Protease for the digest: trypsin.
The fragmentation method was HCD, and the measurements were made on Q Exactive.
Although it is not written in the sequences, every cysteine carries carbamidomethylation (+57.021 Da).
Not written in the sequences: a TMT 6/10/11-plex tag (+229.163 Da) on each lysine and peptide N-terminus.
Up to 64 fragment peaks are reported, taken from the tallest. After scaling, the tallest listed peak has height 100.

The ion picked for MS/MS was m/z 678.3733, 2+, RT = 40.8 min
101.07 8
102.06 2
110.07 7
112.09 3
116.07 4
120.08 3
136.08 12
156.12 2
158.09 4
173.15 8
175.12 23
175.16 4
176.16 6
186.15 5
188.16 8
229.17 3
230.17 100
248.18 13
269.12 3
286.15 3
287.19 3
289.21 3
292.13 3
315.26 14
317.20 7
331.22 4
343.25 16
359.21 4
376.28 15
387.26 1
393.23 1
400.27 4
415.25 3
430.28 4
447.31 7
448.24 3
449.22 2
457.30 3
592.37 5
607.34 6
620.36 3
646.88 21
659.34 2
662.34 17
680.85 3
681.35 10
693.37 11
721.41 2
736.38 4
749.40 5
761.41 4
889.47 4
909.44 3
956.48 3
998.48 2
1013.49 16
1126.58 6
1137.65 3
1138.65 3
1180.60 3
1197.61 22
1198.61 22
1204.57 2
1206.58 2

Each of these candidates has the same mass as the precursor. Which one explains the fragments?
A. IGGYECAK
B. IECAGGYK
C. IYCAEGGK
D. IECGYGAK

A (IGGYECAK). The matched b and y ions number 12 for A, 3 for B, 3 for C and 5 for D.

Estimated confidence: firm, 99%
Fragment assignments:
102.06 immonium E
136.08 immonium Y
230.17 intact tag
315.26 a1
343.25 b1
376.28 y1
400.27 b2
430.28 y2-17
447.31 y2
457.30 b3
592.37 a4
607.34 y3
620.36 b4
721.41 a5
736.38 y4
749.40 b5
909.44 b6
956.48 y6
1013.49 y7